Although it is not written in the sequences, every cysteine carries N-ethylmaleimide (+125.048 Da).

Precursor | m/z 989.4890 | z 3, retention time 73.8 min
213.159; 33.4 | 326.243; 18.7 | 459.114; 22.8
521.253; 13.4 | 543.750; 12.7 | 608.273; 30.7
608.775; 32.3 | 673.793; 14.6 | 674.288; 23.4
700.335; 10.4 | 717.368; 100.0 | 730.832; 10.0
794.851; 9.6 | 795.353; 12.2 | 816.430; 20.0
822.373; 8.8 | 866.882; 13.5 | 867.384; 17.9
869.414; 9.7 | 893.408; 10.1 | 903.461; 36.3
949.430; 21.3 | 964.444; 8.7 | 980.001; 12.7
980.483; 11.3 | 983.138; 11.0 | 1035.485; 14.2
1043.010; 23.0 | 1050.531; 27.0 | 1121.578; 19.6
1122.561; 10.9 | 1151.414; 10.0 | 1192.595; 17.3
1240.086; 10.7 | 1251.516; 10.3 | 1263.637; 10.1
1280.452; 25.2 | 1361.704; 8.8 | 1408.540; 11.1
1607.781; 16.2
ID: VILYYTEPGSHVSQEAAAFSVPVMTNR (0.90)
Modifications: none | Molecular formula: C133H204N34O41S | Theoretical neutral mass: 2965.4644 Da | Mass error: -6.5 ppm | Share of listed intensity explained: 47% | Bonds covered: 12 of 26 | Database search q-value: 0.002 | From protein: Collagen alpha-1(XV) chain (Col15a1, A6IJD5) | Residues: 134-160 | Organism: Rattus norvegicus | Residues whose order the peaks leave open: V1-I2, Y4-E7, P8-V12, S13-E15, P22-V23, M24-R27
What each peak is:
- y6, 717.368
- y8, 903.461
- b2, 213.159
- y9, 1050.531
- y20^2+, 1043.010
- y7, 816.430
- y10, 1121.578
- b3, 326.243
- y11, 1192.595
- y15, 1607.781
- y4, 521.253
- y6-NH3, 700.335
- y12, 1263.637

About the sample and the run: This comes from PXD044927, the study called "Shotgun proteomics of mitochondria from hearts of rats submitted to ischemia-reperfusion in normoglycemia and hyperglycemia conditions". Sample origin: Rattus norvegicus. Sample details: material: cardiac mitochondria; treatment: ex vivo ischemia-reperfusion; medium: hyperglycemic Krebs-Henseleit buffer. Digested with trypsin. Instrument = Q Exactive HF.